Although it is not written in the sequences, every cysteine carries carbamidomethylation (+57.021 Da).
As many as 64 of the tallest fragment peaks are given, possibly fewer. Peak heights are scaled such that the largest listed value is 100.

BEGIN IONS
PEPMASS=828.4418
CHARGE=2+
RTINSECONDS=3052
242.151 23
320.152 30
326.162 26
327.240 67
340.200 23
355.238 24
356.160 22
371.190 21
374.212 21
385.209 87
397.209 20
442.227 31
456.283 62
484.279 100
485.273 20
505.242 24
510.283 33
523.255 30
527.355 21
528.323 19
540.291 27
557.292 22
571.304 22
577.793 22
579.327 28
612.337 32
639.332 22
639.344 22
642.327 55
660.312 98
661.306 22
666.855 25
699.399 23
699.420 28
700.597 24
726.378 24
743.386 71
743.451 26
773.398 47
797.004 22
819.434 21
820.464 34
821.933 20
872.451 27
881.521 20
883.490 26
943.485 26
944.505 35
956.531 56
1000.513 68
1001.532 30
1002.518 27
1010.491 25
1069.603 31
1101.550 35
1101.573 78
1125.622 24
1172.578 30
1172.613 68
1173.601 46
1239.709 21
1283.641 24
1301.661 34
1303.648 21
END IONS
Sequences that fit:
  VAAIEATGAVIHFGN(+0.98)GK - tentative, 45%
Assigned peaks: 242.151 is b3, 327.240 is a4, 355.238 is b4, 385.209 is int(AAIE), 456.283 is a5, 484.279 is b5, 523.255 is y5, 577.793 is y12-H2O++, 642.327 is y13-H2O++, 660.312 is y6, 743.386 is y15++, 773.398 is y7, 819.434 is p-H2O++, 872.451 is y8, 883.490 is b10, 1000.513 is y10, 1101.573 is y11, 1172.613 is y12, 1283.641 is y13-H2O, 1301.661 is y13

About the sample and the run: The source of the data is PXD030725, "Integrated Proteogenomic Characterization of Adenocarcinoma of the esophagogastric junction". The sample under study is from Homo sapiens. Experimental condition: material: esophagogastric junction tissue. Proteins were digested with trypsin. Which instrument? autoflex.